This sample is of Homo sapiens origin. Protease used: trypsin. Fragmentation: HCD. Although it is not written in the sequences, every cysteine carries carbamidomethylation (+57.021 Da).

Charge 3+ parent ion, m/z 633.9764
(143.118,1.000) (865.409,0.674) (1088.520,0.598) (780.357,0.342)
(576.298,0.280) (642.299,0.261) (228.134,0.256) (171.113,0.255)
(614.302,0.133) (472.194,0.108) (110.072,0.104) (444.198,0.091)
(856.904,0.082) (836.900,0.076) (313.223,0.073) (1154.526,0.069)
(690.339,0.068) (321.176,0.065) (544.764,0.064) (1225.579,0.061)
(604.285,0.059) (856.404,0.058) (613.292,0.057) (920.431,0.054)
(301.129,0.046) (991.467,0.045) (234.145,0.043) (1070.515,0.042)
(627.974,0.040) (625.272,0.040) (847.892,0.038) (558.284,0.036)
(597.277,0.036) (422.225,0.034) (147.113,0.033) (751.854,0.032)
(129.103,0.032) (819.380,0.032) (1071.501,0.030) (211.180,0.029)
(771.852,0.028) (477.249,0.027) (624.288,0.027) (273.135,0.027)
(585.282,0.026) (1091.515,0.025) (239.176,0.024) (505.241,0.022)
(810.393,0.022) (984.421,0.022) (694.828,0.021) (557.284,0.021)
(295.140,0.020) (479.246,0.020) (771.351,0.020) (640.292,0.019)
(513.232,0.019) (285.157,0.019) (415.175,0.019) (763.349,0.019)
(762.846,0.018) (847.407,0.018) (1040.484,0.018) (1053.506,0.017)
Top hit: GIGLGNYHPATENPGTSSK
Confidence: 0.99
Not ruled out: none
Modifications: none | Calculated monoisotopic mass: 1898.9123 Da | Matched intensity: 82% | Bond coverage: 17 of 18 | Order not fixed by the main ion series: G1-I2
Labelled peaks: 147.113 is y1, 234.145 is y2, 321.176 is y3, 422.225 is y4, 479.246 is y5, 576.298 is y6, 690.339 is y7, 819.380 is y8, 920.431 is y9, 991.467 is y10, 1088.520 is y11, 544.764 is y11^2+, 1225.579 is y12, 613.292 is y12^2+, 694.828 is y13^2+, 751.854 is y14^2+, 780.357 is y15^2+, 836.900 is y16^2+, 865.409 is y17^2+, 171.113 is b2, 228.134 is b3, 129.103 is y1-18, 558.284 is y6-18, 1070.515 is y11-18, 1071.501 is y11-17, 604.285 is y12-18^2+, 771.351 is y15-18^2+, 856.404 is y17-18^2+, 856.904 is y17-17^2+, 597.277 is b12-17^2+, 143.118 is a2, 627.974 is precursor-18^3+, 273.135 is internal-YH-28, 285.157 is internal-LGN, 301.129 is internal-YH, 415.175 is internal-NYH, 472.194 is internal-GNYH, 513.232 is internal-PATEN, 110.072 is immonium H, 771.852 is y15-18^2+ 13C